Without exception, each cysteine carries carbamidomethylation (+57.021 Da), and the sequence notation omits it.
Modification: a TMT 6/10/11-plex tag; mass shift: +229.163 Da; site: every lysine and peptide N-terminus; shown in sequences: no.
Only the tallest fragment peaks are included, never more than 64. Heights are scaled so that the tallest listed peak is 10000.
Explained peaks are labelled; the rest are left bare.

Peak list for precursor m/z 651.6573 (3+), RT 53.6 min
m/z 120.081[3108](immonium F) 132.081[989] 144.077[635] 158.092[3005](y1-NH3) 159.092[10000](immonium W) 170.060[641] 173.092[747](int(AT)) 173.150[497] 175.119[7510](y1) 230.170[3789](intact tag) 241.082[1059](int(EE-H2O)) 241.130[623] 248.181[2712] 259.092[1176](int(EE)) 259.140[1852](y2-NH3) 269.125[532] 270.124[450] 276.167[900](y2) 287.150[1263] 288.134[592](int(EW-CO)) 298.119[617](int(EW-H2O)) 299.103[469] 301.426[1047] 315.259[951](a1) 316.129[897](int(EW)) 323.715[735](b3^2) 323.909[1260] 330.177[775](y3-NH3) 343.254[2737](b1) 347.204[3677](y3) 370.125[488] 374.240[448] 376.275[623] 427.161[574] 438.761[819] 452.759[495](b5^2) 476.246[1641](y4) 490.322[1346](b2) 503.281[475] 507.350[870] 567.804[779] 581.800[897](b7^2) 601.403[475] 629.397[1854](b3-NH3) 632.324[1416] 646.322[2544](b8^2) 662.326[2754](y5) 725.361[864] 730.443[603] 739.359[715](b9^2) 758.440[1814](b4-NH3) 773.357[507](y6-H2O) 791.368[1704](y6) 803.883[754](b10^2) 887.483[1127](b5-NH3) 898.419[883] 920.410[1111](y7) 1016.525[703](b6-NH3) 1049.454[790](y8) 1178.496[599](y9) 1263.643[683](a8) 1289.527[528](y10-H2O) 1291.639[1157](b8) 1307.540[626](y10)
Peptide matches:
1. LFREEEEEWEATR - near certain
PTMs: only the fixed ones; Theoretical neutral mass: 1951.9479 Da; Error: +1.1 ppm; Source protein: Paraneoplastic antigen Ma3 homolog (Pnma3, Q8JZW8)

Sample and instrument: Material from Mus musculus was analysed. Conditions of this sample: run type: fraction series; material: hippocampus; time: 12 months of age; extract: RIPA-insoluble fraction (8 M urea, 2% SDS); tmt mix: wild type and N40K transgenic; fraction: 32. The digestion used trypsin. Spectra were recorded on Q Exactive HF using HCD fragmentation.